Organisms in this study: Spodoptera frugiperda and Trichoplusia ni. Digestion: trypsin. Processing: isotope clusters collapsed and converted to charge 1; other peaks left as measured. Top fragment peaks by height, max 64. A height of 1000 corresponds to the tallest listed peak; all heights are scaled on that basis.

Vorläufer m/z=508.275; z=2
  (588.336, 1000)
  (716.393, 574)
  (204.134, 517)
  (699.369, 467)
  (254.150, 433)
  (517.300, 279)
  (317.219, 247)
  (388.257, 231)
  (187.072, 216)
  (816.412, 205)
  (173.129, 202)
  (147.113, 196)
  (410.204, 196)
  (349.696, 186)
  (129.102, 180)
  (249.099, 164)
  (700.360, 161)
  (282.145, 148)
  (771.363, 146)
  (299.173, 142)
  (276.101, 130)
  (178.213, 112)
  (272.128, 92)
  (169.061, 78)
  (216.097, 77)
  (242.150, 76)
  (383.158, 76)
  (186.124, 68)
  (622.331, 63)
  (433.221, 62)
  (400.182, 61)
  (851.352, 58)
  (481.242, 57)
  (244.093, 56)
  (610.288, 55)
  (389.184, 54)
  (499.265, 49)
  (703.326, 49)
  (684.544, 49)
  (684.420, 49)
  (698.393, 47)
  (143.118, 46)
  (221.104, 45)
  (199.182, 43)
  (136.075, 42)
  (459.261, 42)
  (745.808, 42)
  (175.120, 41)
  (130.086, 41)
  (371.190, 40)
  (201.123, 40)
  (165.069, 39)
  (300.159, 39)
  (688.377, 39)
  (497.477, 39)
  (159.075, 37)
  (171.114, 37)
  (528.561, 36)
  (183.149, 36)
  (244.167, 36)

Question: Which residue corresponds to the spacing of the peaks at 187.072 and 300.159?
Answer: Gap of 113.087 observed, consistent with residue mass 113.084 for leucine or isoleucine (L/I).

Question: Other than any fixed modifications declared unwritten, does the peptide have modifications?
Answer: Modifications to report: none.

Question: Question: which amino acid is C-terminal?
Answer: K, that is, lysine.

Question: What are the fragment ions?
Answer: 147.113 [y1 +K] | 204.134 [y2 +G] | 317.219 [y3 +I] | 388.257 [y4 +A] | 517.300 [y5 +E] | 588.336 [y6 +A] | 716.393 [y7 +Q] | 187.072 [b2 +EG] | 300.159 [b3 +I] | 129.102 [y1-H2O] | 130.086 [y1-NH3] | 186.124 [y2-H2O] | 699.369 [y7-NH3] | 349.696 [y7-H2O^2+] | 169.061 [b2-H2O] | 282.145 [b3-H2O] | 410.204 [b4-H2O] | 481.242 [b5-H2O] | 610.288 [b6-H2O] | 159.075 [a2] | 499.265 [precursor-H2O^2+] | 143.118 [internal-GI-CO] | 171.114 [internal-GI] | 242.150 [internal-IQ] | 299.173 [internal-GIQ] | 371.190 [internal-EAIG] | 400.182 [internal-QAEA]

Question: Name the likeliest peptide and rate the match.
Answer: EGIQAEAIGK - firm

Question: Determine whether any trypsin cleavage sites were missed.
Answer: None.